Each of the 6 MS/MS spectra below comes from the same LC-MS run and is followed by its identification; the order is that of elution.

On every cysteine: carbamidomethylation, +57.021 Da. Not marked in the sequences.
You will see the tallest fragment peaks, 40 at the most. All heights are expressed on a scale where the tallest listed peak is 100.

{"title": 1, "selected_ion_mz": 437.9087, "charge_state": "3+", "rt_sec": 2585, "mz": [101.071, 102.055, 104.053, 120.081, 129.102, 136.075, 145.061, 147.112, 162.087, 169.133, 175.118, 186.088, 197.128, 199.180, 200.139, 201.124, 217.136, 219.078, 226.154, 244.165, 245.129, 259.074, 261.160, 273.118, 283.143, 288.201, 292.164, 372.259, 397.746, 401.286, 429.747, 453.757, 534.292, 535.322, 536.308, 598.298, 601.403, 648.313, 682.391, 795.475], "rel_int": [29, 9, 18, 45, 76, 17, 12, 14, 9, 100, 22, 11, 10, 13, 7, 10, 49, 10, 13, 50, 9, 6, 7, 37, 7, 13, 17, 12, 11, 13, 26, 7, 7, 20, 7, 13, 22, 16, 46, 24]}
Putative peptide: LMSGQIFYKPK
Match probability: 99%
Error: -1.1 ppm
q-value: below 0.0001
Precursor neutral mass: 1310.704 Da
Explained peaks: [(129.102, "y1-H2O"), (244.165, "y2"), (217.136, "a2"), (682.391, "y5"), (120.081, "imm. F"), (273.118, "internal SGQ"), (101.071, "imm. Q"), (795.475, "y6"), (535.322, "y4"), (104.053, "imm. M"), (136.075, "imm. Y"), (147.112, "y1"), (226.154, "y2-H2O"), (372.259, "y3"), (245.129, "b2"), (534.292, "y9(2+)"), (453.757, "y7-NH3(2+)")]

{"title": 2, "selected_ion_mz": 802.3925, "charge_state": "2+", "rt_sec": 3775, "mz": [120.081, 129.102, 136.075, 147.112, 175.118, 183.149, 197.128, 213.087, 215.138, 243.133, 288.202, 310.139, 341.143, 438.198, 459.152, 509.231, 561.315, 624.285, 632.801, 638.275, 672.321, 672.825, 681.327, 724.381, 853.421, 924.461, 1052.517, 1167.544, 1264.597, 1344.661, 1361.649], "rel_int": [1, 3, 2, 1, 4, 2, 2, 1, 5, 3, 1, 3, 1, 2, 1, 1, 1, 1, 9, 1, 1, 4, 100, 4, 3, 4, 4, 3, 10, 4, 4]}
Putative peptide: ELPPDQAEYCILR
Match probability: 99%
Error: -0.5 ppm
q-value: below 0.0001
Precursor neutral mass: 1602.770 Da
Explained peaks: [(681.327, "y11(2+)"), (1264.597, "y10"), (632.801, "y10(2+)"), (215.138, "a2"), (175.118, "y1"), (1361.649, "y11"), (924.461, "y7"), (724.381, "y5"), (1052.517, "y8"), (1167.544, "y9"), (853.421, "y6"), (310.139, "internal PPD"), (243.133, "b2"), (438.198, "internal PPDQ"), (136.075, "imm. Y"), (213.087, "internal PD"), (561.315, "y4"), (638.275, "internal PPDQAE"), (624.285, "y10-NH3(2+)"), (509.231, "internal PPDQA"), (672.321, "y11-H2O(2+)"), (288.202, "y2"), (341.143, "internal PDQ")]

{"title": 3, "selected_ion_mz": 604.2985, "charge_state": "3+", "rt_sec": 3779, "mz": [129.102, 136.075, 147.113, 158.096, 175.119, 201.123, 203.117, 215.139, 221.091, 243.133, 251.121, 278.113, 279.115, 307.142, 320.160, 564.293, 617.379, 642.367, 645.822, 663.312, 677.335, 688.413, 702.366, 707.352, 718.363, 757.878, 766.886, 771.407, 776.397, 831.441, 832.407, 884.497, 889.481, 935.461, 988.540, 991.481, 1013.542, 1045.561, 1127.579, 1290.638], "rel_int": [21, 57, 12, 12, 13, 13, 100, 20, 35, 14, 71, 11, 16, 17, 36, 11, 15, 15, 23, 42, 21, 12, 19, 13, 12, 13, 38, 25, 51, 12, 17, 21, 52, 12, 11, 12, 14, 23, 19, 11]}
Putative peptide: FMELYNELEQNRPK
Match probability: 99%
Error: +0.9 ppm
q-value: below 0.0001
Source protein: Microtubule-actin cross-linking factor 1 (A0A7M7Q4I4)
Precursor neutral mass: 1809.874 Da
Explained peaks: [(251.121, "a2"), (136.075, "imm. Y"), (766.886, "y12(2+)"), (771.407, "y6"), (645.822, "y10(2+)"), (884.497, "y7"), (129.102, "y1-H2O"), (1127.579, "y9"), (702.366, "y11(2+)"), (832.407, "y13(2+)"), (279.115, "b2"), (642.367, "y5"), (1013.542, "y8"), (757.878, "y12-H2O(2+)"), (147.113, "y1"), (1290.638, "y10"), (564.293, "y9(2+)")]
Likely also present: YGVLINIECK [z=2] - b2 221.091, y2 307.142, b3 320.160, y5 663.312, y6 776.397, y7 889.481

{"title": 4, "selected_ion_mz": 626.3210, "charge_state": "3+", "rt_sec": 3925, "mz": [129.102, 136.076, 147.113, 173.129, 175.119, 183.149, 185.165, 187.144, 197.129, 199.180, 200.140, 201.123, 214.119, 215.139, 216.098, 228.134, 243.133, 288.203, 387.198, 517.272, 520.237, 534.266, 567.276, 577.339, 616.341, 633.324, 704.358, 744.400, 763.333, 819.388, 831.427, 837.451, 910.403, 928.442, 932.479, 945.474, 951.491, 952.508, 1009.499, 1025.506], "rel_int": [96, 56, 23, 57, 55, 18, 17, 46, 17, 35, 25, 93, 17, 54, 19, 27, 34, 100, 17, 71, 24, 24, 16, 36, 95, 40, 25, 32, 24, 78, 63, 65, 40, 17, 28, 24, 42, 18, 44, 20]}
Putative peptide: KDFEIADLNSQVNDLR
Match probability: 99%
Error: +4.5 ppm
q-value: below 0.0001
Precursor neutral mass: 1875.941 Da
Explained peaks: [(288.203, "y2"), (616.341, "y5"), (819.388, "b7"), (517.272, "y4"), (831.427, "y7"), (175.119, "y1"), (215.139, "internal EI-CO"), (633.324, "b5"), (243.133, "internal EI"), (744.400, "y6"), (932.479, "b8"), (228.134, "internal LN"), (200.140, "internal LN-CO"), (704.358, "b6"), (520.237, "b4"), (945.474, "y8"), (216.098, "internal SQ"), (928.442, "y8-NH3"), (214.119, "internal VN"), (567.276, "b10(2+)")]

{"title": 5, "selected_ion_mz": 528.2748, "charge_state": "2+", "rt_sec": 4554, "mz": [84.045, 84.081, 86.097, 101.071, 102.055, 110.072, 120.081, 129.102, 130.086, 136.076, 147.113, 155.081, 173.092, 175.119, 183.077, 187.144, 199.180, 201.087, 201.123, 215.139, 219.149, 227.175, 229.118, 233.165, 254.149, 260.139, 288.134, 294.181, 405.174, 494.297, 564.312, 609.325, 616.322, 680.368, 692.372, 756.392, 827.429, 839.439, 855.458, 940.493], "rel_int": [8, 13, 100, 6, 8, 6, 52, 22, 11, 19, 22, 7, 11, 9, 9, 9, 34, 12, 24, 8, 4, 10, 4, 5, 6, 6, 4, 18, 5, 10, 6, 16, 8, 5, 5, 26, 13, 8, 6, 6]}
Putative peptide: EAVFDSIFK
Match probability: 99%
Error: +1.5 ppm
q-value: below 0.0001
Source protein: Tryptophan 2,3-dioxygenase (A0A7M7G168)
Precursor neutral mass: 1054.535 Da
Explained peaks: [(86.097, "imm. L/I"), (120.081, "imm. F"), (756.392, "y6"), (201.123, "internal SI"), (129.102, "y1-H2O"), (147.113, "y1"), (294.181, "y2"), (609.325, "y5"), (84.081, "imm. K-NH3"), (201.087, "b2"), (130.086, "y1-NH3"), (173.092, "a2"), (494.297, "y4"), (183.077, "b2-H2O"), (84.045, "imm. E-H2O"), (102.055, "a1"), (855.458, "y7")]

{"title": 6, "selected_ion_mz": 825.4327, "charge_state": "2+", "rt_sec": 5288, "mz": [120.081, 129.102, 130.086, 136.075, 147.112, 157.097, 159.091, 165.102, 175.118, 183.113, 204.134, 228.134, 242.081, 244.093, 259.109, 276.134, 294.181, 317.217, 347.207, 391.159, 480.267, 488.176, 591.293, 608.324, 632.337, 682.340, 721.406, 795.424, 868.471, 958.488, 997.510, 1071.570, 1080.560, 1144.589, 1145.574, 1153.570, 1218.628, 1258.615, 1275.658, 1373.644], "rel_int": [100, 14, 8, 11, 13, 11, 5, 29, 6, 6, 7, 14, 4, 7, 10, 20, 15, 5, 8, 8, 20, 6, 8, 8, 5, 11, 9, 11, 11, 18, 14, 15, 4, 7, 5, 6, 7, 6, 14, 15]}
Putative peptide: VGAFGFLYLSDYLGK
Match probability: 99%
Error: +0.5 ppm
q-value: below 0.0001
Source protein: Carboxylic ester hydrolase (A0A7M7G7J1)
Precursor neutral mass: 1648.851 Da
Explained peaks: [(120.081, "imm. F"), (958.488, "y8"), (1071.570, "y9"), (228.134, "b3"), (129.102, "a2"), (1275.658, "y11"), (147.112, "y1"), (795.424, "y7"), (157.097, "b2"), (136.075, "imm. Y"), (682.340, "y6"), (130.086, "y1-NH3"), (1218.628, "y10"), (204.134, "y2"), (317.217, "y3")]
Likely also present: FQDNFEFLQWFK [z=2] - b2 276.134, y2 294.181, b3 391.159, y5 721.406, y6 868.471, y7 997.510, y9 1258.615, y10 1373.644

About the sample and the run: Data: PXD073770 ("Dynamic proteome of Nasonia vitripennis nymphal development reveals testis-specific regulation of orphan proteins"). The sample derives from Nasonia vitripennis. Peptides were generated by digestion with trypsin. Spectrometer: Q Exactive HF.